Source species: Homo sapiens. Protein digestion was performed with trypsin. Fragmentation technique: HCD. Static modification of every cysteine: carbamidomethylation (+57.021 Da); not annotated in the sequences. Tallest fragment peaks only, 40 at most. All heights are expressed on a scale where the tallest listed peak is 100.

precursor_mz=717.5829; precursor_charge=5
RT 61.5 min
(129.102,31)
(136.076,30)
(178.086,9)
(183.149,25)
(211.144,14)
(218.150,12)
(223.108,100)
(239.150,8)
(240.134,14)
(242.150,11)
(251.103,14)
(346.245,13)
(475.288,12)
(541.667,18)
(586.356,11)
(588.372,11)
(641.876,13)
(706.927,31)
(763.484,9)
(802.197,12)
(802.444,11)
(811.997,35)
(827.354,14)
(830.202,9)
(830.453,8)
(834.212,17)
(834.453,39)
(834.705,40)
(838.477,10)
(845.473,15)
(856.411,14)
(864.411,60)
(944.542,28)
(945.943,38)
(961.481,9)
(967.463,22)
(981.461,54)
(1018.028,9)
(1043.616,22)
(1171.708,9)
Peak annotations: y2 +AK (218.15), y3 +K (346.25), y4 +E (475.29), y5 +L (588.37), y7 +EQ (845.47), y8 +V (944.54), y9 +V (1043.62), y10 +K (1171.71), y10++ (586.36), y12++ +LQ (706.93), y14++ +PI (812.00), y14+++ (541.67), y22+++ (838.48), b2 +SY (251.10), b15++ (864.41), b16++ +Y (945.94), b17++ +A (981.46), y1-H2O (129.10), y11-NH3++ (641.88), a2 (223.11), PI-CO internal (183.15), PI internal (211.14), LQ internal (242.15), immonium Y (136.08)
Ranked matches: {"SYEFRGSPFQVTRGDYAPILQKVVEQLEKAK": 0.99}
Modifications: none | Elemental formula: C163H255N43O48 | Mass error: -1.5 ppm | Bond coverage: 14 of 30 | Protein match: Dipeptidyl peptidase 3 (DPP3, Q9NY33) | Location: 236-266 | Taxon: Homo sapiens | Observed mass: 3582.878 Da